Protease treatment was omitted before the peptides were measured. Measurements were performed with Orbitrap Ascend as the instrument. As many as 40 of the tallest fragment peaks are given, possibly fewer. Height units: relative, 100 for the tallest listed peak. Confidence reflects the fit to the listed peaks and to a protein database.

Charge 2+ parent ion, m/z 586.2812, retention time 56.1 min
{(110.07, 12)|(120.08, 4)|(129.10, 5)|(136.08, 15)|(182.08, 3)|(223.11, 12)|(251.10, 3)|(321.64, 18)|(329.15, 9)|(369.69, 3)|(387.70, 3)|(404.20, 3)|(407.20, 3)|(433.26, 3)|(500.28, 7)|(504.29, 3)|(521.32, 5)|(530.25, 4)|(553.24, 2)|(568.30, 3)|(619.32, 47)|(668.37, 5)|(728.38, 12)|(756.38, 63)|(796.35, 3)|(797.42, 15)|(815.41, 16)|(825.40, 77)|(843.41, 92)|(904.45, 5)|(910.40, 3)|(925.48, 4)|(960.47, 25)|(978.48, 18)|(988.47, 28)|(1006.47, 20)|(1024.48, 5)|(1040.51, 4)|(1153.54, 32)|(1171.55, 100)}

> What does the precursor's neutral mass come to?
With 1.00728 as the proton mass, (m/z − 1.00728) × 2 = 1170.548 Da.

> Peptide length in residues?
9 residues long.

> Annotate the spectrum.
[(329.15, "y2"), (553.24, "y4"), (433.26, "b3"), (504.29, "b4"), (619.32, "b5"), (756.38, "b6"), (843.41, "b7"), (1006.47, "b8"), (369.69, "b6-18^2"), (825.40, "b7-18"), (988.47, "b8-18"), (728.38, "a6"), (815.41, "a7"), (978.48, "a8"), (1171.55, "precursor"), (223.11, "int SY-28"), (251.10, "int SY"), (110.07, "imm H"), (120.08, "imm F"), (136.08, "imm Y")]

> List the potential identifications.
RYIADHSYF - confident